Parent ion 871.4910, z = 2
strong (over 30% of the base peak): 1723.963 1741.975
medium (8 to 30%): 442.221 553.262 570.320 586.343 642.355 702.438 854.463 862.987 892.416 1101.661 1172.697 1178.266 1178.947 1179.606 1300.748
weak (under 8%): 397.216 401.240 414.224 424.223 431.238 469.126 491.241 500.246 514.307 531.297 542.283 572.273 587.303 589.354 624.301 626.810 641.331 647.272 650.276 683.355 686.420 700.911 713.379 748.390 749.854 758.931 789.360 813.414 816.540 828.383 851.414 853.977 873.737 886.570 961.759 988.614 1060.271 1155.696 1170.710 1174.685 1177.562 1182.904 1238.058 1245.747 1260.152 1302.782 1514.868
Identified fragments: y5 589.354, y6 702.438, y8 886.570, y10 1101.661, y11 1172.697, y12 1300.748, y14 1514.868, b4 442.221, b6 641.331, y12-NH3++ 642.355, b4-H2O 424.223, b5-NH3 553.262, b6-NH3 624.301, p-NH3++ 862.987, p 1741.975
Plausible peptides:
1) QVDVQANTAILTELVK - probable, 90%
Calculated monoisotopic mass: 1740.9622 Da; Precursor mass error: +3.0 ppm; Bond coverage: 7 of 15; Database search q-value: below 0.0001; Measured neutral mass: 1740.967 Da; Order not fixed by the main ion series: Q1-V2, D3-V4, N7-T8, A9-I10, T12-K16

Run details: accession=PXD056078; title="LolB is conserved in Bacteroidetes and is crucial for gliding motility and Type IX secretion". The origin of the sample is Flavobacterium johnsoniae. Outer membrane fractions of Flavobacterium johnsoniae wild type and lolA1 or lolB1 deletion strains grown in rich CYE medium were compared by label-free proteomics. The aim was to see which outer membrane proteins and lipoproteins, especially gliding and Type IX secretion components, depend on LolA1 and LolB1. Protease: trypsin. Recorded on timsTOF Pro.